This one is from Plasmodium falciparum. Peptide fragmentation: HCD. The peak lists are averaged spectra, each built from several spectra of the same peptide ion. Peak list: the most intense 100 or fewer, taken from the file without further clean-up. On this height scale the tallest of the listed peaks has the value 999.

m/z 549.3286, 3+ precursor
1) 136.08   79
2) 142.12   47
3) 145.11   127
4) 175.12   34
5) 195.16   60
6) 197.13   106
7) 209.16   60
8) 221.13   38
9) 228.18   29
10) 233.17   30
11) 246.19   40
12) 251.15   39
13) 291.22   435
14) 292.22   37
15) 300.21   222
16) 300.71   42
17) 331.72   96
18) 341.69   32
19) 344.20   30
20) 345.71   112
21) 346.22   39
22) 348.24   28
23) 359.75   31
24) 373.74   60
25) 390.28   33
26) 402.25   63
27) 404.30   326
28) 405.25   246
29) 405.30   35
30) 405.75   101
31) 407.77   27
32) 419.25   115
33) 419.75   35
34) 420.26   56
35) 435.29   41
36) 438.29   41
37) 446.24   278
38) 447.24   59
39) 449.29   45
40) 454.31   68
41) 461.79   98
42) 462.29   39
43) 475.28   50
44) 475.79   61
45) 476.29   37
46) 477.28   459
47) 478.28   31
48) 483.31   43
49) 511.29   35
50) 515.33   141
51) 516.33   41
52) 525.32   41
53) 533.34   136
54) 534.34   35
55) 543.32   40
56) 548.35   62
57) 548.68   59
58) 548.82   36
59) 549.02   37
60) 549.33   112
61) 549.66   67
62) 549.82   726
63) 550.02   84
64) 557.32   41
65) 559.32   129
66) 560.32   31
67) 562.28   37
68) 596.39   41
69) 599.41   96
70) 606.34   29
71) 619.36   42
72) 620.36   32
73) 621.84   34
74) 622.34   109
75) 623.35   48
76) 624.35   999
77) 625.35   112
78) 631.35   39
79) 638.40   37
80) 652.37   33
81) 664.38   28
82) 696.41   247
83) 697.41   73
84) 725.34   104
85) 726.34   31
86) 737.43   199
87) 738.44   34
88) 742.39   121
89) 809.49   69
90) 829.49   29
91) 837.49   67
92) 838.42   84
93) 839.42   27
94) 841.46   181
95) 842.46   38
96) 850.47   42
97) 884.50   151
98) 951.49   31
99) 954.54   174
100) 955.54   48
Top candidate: [iTRAQ4plex]-K[iTRAQ4plex]IC[Carbamidomethyl]FLYEIK[iTRAQ4plex]
Assignment confidence: confident, 99%
Explained intensity: 31%
Bonds covered: 7 of 8
Order taken from the database: I2-C3
Annotation:
136.08 → immonium Y
145.11 → tag ion
209.16 → b1²⁺
291.22 → y1
292.22 → y1 iso1
345.71 → b3²⁺
346.22 → b3²⁺ iso1
404.30 → y2
405.25 → y5²⁺
405.30 → y2 iso1
405.75 → y5²⁺ iso1
419.25 → b4²⁺
419.75 → b4²⁺ iso1
475.79 → b5²⁺
476.29 → b5²⁺ iso1
515.33 → y3-H2O
516.33 → y3-H2O iso1
533.34 → y3
534.34 → y3 iso1
543.32 → prec-H2O³⁺
549.33 → prec³⁺
549.66 → prec³⁺ iso1
557.32 → b6²⁺
606.34 → y8-H2O²⁺
621.84 → b7²⁺
696.41 → y4
697.41 → y4 iso1
809.49 → y5
837.49 → b4